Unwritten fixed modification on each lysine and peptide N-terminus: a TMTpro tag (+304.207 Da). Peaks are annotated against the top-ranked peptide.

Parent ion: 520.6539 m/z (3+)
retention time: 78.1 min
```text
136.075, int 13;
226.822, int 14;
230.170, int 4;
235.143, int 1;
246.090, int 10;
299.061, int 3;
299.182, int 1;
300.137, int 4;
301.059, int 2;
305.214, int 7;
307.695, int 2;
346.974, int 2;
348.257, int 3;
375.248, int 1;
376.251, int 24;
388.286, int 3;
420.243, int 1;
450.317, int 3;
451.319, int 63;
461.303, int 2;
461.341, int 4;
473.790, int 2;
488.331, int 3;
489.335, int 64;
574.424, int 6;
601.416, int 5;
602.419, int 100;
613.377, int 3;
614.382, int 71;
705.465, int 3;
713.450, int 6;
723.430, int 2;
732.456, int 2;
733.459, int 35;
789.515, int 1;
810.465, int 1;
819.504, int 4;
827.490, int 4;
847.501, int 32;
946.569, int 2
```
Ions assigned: y1+ +K (451.32), y2+ +Y (614.38), y2++ (307.70), y3+ +V (713.45), y4+ +N (827.49), b1+ +A (376.25), b2+ +L (489.34), b3+ +L (602.42), b4+ +M (733.46), b5+ +N (847.50), b6+ +V (946.57), y2-NH3++ (299.18), y4-NH3+ (810.47), a1+ (348.26), a2+ (461.34), a3+ (574.42), a4+ (705.47), a5+ (819.50), internal-MN (246.09), imm(Y) (136.08), cleaved tag (305.21)
Putative peptide: ALLMNVYK
Certainty: moderate
Close rivals: AILMNVYK [very low]
Mass alone cannot separate the I and L versions.
Neutral mass: 1558.940 Da

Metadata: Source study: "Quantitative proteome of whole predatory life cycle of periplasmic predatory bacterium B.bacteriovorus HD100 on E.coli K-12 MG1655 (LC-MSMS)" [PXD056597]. Sample: Bdellovibrio bacteriovorus HD100. Experimental condition: strain: HD100 and K-12 MG1655; material: cell pellet; genotype: wild type; medium: Ca/HEPES buffer. Digestion protease: trypsin. For these measurements the instrument was Orbitrap Fusion Lumos.